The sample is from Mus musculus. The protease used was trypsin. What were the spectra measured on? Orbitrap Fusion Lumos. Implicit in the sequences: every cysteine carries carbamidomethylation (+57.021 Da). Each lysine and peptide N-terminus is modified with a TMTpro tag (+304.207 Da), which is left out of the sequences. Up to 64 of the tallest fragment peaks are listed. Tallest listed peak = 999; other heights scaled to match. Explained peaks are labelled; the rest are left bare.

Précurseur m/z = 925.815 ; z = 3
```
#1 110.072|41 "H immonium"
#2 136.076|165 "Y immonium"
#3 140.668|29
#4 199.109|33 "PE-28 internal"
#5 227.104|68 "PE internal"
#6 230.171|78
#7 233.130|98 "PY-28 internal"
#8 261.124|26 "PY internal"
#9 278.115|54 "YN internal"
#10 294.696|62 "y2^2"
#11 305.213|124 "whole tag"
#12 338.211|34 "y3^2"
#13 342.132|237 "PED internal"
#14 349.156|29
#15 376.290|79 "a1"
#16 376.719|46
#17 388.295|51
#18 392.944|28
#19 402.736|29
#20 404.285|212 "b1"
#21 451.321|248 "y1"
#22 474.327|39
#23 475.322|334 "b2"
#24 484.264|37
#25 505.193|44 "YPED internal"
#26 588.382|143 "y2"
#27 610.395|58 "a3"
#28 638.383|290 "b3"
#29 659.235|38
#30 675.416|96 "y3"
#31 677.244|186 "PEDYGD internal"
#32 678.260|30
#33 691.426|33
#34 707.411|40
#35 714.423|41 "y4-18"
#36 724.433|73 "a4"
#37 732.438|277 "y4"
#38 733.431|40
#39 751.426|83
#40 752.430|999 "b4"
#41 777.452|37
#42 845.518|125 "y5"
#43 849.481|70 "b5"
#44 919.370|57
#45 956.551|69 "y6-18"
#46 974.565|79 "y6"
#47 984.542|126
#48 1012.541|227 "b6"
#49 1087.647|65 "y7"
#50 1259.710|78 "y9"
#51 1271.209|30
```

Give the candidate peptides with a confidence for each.
VAYNPYPEDYGDIEIGSHK
Conf.: secure, 99%
Alternatives: none

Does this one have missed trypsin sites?
It has none.

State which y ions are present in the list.
y1, y2, y3, y4, y5, y6, y7 and y9.

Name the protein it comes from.
Insulin receptor substrate 2 (Irs2, P81122), residues 619 to 637.